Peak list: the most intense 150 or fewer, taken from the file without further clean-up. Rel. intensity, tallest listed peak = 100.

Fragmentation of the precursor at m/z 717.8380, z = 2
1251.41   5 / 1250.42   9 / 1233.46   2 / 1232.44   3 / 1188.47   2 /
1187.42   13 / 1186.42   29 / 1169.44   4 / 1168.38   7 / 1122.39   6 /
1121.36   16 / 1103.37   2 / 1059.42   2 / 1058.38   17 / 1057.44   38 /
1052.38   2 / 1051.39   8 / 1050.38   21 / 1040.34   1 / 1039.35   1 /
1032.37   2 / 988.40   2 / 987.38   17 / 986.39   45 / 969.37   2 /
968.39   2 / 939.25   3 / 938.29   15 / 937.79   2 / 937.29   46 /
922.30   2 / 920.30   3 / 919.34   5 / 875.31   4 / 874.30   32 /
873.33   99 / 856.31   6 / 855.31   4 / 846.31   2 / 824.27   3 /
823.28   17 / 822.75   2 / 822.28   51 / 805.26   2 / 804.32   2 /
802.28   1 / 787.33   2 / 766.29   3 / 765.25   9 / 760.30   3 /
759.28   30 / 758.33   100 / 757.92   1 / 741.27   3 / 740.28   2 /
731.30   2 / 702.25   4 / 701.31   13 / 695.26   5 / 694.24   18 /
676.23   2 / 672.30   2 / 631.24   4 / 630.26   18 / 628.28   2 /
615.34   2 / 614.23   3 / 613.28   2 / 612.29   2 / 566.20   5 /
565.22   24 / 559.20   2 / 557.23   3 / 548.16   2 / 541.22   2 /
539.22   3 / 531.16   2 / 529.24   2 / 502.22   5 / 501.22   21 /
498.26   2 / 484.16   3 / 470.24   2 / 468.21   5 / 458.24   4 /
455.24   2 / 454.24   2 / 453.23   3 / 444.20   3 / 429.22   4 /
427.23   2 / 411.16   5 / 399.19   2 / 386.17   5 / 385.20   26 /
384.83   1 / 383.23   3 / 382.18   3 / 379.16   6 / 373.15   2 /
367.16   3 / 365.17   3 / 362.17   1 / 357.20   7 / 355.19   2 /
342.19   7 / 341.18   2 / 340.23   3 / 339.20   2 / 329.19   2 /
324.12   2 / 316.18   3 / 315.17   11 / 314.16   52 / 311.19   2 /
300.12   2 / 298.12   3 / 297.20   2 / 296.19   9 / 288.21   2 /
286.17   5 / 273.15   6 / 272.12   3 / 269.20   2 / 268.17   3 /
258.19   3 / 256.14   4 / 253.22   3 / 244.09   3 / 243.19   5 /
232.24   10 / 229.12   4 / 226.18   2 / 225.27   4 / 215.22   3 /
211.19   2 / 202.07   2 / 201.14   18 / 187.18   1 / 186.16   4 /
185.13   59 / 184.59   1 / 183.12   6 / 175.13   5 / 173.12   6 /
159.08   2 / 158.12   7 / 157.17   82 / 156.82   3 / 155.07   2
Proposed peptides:
  AIEALDGAEWM(ox)GR - secure, 99%
Molecular formula: C61H95N17O21S
Monoisotopic mass: 1433.6609 Da
Backbone bonds with an ion: 11 of 12
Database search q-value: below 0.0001
Source protein: RNA-binding region RNP-1 (Tery_4702, Q10VQ9)
Organism: Trichodesmium erythraeum
Peaks accounted for: 157.17: a2; 175.13: y1; 185.13: b2; 232.24: y2; 286.17: a3; 296.19: b3-H2O; 314.16: b3; 357.20: a4; 367.16: b4-H2O; 379.16: y3; 385.20: b4; 386.17: b4+i; 470.24: a5; 498.26: b5; 548.16: y4-NH3; 565.22: y4; 566.20: y4+i; 694.24: y5; 695.26: y5+i; 741.27: b8; 765.25: y6; 766.29: y6+i; 804.32: y7-H2O; 822.28: y7; 919.34: y8-H2O; 937.29: y8; 1050.38: y9; 1051.39: y9+i; 1121.36: y10; 1122.39: y10+i; 1250.42: y11; 1251.41: y11+i

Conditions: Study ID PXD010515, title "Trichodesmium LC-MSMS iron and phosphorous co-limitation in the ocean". The sample was taken from Trichodesmium erythraeum IMS101. Sample details: strain: IMS101. For digestion, trypsin was used. Acquisition was done on Orbitrap Fusion. Expect fragment mass errors of up to 0.5 m/z.